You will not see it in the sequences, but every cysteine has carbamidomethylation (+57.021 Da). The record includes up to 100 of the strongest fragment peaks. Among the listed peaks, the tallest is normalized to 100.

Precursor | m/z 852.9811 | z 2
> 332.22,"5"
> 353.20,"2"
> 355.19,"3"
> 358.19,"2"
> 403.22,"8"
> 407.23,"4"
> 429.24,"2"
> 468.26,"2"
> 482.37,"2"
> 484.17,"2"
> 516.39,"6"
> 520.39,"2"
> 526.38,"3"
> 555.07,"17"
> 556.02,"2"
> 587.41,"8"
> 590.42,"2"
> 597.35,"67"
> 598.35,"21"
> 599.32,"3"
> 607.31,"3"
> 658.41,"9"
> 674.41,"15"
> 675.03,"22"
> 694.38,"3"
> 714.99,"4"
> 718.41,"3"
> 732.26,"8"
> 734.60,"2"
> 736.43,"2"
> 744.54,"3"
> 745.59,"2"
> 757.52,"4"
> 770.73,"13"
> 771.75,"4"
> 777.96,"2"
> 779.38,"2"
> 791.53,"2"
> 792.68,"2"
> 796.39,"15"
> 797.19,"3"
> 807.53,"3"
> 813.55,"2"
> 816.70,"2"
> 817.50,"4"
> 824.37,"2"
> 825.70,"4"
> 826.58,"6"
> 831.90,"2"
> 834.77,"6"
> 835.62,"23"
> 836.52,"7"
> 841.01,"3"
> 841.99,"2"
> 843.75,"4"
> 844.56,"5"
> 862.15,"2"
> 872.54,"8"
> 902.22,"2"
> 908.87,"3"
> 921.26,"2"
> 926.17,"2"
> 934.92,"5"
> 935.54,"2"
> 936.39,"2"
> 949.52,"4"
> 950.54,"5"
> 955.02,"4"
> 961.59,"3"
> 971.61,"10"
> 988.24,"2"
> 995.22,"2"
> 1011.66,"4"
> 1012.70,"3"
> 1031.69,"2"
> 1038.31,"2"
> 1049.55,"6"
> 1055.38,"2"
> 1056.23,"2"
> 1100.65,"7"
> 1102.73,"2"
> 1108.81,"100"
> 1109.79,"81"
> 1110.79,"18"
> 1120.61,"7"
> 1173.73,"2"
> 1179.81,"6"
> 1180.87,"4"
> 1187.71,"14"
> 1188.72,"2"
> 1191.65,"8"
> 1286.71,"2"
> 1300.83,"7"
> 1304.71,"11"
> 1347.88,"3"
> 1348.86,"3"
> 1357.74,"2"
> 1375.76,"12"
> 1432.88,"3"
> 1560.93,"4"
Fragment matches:
744.54	y6
843.75	y7 +V
1011.66	y9 +PA
1108.81	y10 +P
555.07	y10++
1179.81	y11 +A
1347.88	y13 +PA
674.41	y13++
796.39	y15++ +ED
526.38	b5
597.35	b6 +A
694.38	b7 +P
791.53	b8 +P
961.59	b10 +AV
1304.71	b13 +TLE
826.58	y7-NH3
598.35	b6 iso1
745.59	y6 iso1
1012.70	y9 iso1
1109.79	y10 iso1
1180.87	y11 iso1
Match: LEDPAAPPAVTLELLR
Confidence in the match: almost certain
Next best: none
Calculated mass: 1703.9458 Da
Precursor mass error: +1.1 ppm
Intensity explained: 50%
Bond coverage: 9 of 15
Protein match: ubiquitinyl hydrolase 1 (CHLRE_07g336200v5, A0A2K3DKA3)
Residues: 829-844
Taxon: Chlamydomonas reinhardtii

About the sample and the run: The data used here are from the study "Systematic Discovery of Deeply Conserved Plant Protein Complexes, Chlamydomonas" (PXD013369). The sample was prepared from Chlamydomonas reinhardtii. Experimental condition: run type: fraction series; strain: UTEX 2337 (cell wall-less); material: whole cells; extract: nuclear extract (CelLytic PN kit); method: size exclusion fractionation (BioSep-SEC-s4000), Orbitrap Fusion; fraction: 27. Proteolysis was carried out with trypsin. Fragment m/z values are accurate only to about 0.5.